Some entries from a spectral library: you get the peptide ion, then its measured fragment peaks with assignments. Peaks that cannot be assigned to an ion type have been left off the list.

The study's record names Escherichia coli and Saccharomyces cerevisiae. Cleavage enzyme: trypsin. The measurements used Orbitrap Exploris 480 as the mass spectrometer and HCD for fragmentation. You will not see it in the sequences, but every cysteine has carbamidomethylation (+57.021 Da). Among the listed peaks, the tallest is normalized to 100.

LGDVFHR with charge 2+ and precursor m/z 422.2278
120.081 3 imm(F)
143.118 13 a2
158.093 2 y1-NH3
171.113 17 b2
173.056 2 internal-GD
175.119 32 y1
187.107 10 internal-DV-CO
215.104 2 internal-DV
272.125 4 internal-GDV
279.661 6 y4^2
285.134 3 internal-FH
286.140 26 b3
295.150 5 y2-NH3
312.178 19 y2
337.176 4 y5^2
356.680 2 y6-H2O^2
357.216 6 a4
365.685 16 y6^2
385.211 2 b4
442.221 3 y3-NH3
459.246 51 y3
541.290 2 y4-NH3
558.315 40 y4
656.318 3 y5-NH3
673.342 34 y5
712.347 3 y6-H2O
730.364 100 y6
Chance of being right: 99%

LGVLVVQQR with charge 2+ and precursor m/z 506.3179
143.118 4 a2
158.092 3 y1-NH3
171.112 23 b2
175.119 18 y1
185.165 20 internal-VL-CO
213.160 17 internal-VL
270.181 48 b3
286.151 5 y2-NH3
303.178 7 y2
312.228 3 internal-VLV
355.270 8 a4
369.250 8 internal-GVLV
383.265 10 b4
414.210 3 y3-NH3
431.236 19 y3
530.304 77 y4
629.373 100 y5
742.457 86 y6
841.523 11 y7
898.543 31 y8
Chance of being right: 99%